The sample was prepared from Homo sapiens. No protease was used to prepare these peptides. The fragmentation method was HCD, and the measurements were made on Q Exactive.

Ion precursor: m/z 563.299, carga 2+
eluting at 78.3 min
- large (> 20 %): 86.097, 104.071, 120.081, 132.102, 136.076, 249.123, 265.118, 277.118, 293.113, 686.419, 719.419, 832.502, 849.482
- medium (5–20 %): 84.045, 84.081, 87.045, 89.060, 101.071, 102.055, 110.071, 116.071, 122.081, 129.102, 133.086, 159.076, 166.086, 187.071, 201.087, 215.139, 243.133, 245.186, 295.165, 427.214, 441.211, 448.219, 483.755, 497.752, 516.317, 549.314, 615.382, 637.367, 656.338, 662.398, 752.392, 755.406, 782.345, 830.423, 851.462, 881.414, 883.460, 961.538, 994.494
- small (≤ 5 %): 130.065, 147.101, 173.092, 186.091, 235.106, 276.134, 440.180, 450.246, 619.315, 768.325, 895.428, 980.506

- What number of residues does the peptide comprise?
  It contains 9 residues.

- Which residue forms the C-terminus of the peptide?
  That is leucine or isoleucine (L/I).

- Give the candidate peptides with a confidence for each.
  {"FEYAVERVL": "99%"}

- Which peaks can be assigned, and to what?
  immonium E-H2O at 84.045 | immonium L/I at 86.097 | immonium E at 102.055 | immonium F at 120.081 | y1 at 132.102 | immonium Y at 136.076 | int(YA) at 235.106 | a2 at 249.123 | int(EY-CO) at 265.118 | b2 at 277.118 | int(EY) at 293.113 | b3 at 440.180 | b7++ at 448.219 | b8++ at 497.752 | y4 at 516.317 | y5 at 615.382 | y6 at 686.419 | y7 at 849.482 | b7 at 895.428 | b8 at 994.494

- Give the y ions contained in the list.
  y1, y4, y5, y6 and y7.

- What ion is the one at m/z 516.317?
  You are looking at y4 at m/z 516.317, which corresponds to the last 4 residues (ERVL), charge 1+.

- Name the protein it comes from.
  Mitochondrial inner membrane m-AAA protease component paraplegin (SPG7, Q9UQ90), residues 545 to 553.

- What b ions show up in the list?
  b2, b3, b7 and b8.